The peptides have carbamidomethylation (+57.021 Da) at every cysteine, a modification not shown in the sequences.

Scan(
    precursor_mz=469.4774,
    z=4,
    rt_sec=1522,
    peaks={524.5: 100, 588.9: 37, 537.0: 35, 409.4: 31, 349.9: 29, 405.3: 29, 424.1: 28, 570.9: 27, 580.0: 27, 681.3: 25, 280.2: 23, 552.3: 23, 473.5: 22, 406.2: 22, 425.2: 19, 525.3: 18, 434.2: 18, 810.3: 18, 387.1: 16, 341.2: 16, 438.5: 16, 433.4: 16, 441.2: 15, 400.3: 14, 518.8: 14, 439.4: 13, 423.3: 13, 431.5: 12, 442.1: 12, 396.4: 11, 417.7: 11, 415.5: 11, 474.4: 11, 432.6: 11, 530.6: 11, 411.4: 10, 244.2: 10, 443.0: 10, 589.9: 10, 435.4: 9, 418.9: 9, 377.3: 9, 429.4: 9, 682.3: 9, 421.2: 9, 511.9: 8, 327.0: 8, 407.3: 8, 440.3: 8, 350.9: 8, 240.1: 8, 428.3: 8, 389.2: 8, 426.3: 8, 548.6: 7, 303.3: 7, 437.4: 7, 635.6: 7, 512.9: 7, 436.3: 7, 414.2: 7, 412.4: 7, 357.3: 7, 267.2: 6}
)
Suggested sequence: EGVHFEETEEEKKQR
Est. probability: 99%
Matched intensity: 24%; Bond coverage: 6 of 14; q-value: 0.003; Measured neutral mass: 1873.880 Da; Order not fixed by the main ion series: E1-H4, F5-E6, T8-E9, E10-K12, Q14-R15
Annotation: y8++ = 524.5 | y9++ = 588.9 | y6++ = 409.4 | b6-H2O = 681.3 | b4 = 423.3 | y3 = 431.5 | b6-H2O 13C = 682.3 | y2 = 303.3 | y3-NH3 = 414.2

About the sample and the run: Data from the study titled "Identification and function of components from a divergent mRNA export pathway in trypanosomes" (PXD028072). Organism of origin: Trypanosoma cruzi Dm28c. Sample details: strain: Dm28c; genotype: wild type. The peptides result from digestion with trypsin. Acquisition was done on LTQ Orbitrap XL ETD. MS2 resolution: low (0.5 m/z tolerance).